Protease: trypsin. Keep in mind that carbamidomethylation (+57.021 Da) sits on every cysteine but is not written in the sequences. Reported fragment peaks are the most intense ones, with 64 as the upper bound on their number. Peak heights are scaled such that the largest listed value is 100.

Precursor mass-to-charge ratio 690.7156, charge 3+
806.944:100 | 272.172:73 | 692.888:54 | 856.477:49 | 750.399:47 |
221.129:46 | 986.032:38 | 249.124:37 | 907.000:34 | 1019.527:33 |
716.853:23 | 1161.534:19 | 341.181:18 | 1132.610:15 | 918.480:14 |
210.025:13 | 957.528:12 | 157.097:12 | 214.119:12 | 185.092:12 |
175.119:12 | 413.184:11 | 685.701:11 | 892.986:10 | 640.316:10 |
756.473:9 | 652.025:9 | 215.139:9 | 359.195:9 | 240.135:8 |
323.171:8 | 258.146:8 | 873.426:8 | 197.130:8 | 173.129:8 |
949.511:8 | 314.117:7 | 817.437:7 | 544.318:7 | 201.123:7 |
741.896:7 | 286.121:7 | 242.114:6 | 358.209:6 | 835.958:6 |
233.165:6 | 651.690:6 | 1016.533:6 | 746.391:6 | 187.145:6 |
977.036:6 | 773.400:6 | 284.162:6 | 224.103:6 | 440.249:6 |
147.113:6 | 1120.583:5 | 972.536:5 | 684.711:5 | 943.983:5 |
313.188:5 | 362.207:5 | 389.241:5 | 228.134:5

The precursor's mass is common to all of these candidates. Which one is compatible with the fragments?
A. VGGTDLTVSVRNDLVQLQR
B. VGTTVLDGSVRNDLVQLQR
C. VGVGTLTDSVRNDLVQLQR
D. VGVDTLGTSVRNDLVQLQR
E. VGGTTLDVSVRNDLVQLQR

B
Matched b and y ions by option: 7 for A, 13 for B, 7 for C, 6 for D and 7 for E.

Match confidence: firm
Marked peaks:
806.944: y14(2+)
692.888: y12(2+)
856.477: y15(2+)
750.399: y13(2+)
986.032: y18(2+)
907.000: y16(2+)
341.181: b4-H2O
957.528: y17(2+)
157.097: b2
175.119: y1
756.473: y6
359.195: b4
240.135: b3-H2O
258.146: b3
173.129: internal TV-CO
544.318: y4
201.123: internal TV
977.036: y18-H2O(2+)
440.249: b5-H2O
684.711: precursor-H2O(3+)
228.134: internal VQ